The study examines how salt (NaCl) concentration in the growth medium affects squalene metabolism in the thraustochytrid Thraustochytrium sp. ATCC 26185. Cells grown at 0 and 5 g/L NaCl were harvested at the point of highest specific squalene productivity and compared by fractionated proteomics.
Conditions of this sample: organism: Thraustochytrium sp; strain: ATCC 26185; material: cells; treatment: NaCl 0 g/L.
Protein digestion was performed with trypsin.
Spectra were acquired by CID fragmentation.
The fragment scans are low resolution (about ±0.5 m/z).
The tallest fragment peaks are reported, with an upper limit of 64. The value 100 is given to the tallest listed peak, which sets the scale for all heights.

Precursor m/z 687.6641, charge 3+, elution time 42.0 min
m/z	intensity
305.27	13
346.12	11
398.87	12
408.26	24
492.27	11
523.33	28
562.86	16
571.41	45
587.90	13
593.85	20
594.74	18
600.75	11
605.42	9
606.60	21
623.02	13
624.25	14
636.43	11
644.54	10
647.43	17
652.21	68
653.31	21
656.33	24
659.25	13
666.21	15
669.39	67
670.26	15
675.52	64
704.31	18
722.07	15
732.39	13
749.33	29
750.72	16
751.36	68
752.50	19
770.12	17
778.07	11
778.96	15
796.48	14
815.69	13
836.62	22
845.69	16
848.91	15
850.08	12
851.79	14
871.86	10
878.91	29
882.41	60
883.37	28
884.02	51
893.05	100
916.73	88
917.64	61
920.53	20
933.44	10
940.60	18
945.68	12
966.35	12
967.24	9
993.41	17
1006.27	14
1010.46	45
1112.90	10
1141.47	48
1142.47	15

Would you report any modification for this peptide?
Yes, specifically carbamidomethylation on C12.

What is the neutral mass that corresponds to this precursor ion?
2059.970 Da, where the mass equals 3 times (m/z − 1.00728).

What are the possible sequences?
1. YLLEKDMIDGSC[+57.0215]MTVTGK - 99%

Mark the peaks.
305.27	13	y(3)
346.12	11	?
398.87	12	y(7)++
408.26	24	?
492.27	11	?
523.33	28	?
562.86	16	?
571.41	45	?
587.90	13	?
593.85	20	?
594.74	18	?
600.75	11	?
605.42	9	?
606.60	21	?
623.02	13	?
624.25	14	?
636.43	11	y(6)
644.54	10	?
647.43	17	b(5)
652.21	68	?
653.31	21	?
656.33	24	?
659.25	13	?
666.21	15	?
669.39	67	?
670.26	15	?
675.52	64	?
704.31	18	?
722.07	15	?
732.39	13	?
749.33	29	?
750.72	16	?
751.36	68	?
752.50	19	?
770.12	17	?
778.07	11	?
778.96	15	b(13)++
796.48	14	y(7)
815.69	13	?
836.62	22	y(15)++
845.69	16	?
848.91	15	?
850.08	12	?
851.79	14	?
871.86	10	?
878.91	29	b(15)++
882.41	60	?
883.37	28	?
884.02	51	?
893.05	100	y(16)++
916.73	88	?
917.64	61	?
920.53	20	?
933.44	10	?
940.60	18	?
945.68	12	?
966.35	12	?
967.24	9	?
993.41	17	?
1006.27	14	?
1010.46	45	?
1112.90	10	?
1141.47	48	?
1142.47	15	?

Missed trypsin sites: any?
The chain stayed uncut after K5, which makes 1.

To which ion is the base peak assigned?
The identity of the m/z 893.05 peak is y(16)++: the last 16 residues (LEKDMIDGSCMTVTGK), charge 2+.